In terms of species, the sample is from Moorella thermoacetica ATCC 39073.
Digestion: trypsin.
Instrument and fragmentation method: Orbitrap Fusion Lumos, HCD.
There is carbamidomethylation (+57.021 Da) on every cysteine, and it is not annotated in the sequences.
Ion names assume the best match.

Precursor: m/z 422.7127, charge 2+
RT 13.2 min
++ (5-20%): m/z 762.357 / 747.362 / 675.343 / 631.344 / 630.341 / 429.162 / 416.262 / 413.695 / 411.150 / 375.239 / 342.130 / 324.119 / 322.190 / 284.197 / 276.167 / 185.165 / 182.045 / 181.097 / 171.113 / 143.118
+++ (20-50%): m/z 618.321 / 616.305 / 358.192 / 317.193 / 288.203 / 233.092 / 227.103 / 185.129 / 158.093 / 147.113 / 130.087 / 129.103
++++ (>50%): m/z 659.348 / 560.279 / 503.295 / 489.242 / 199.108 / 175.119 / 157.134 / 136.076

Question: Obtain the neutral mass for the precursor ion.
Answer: With 1.00728 as the proton mass, (m/z − 1.00728) × 2 = 843.411 Da.

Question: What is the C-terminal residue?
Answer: That is arginine (R).

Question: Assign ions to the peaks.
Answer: 175.119 [y1], 503.295 [y4], 618.321 [y5], 358.192 [y6 2+], 227.103 [b2], 342.130 [b3], 158.093 [y1-NH3], 324.119 [b3-H2O], 199.108 [a2]

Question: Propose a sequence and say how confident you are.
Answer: EPDKQ[Deamidated]AR, strong, 95%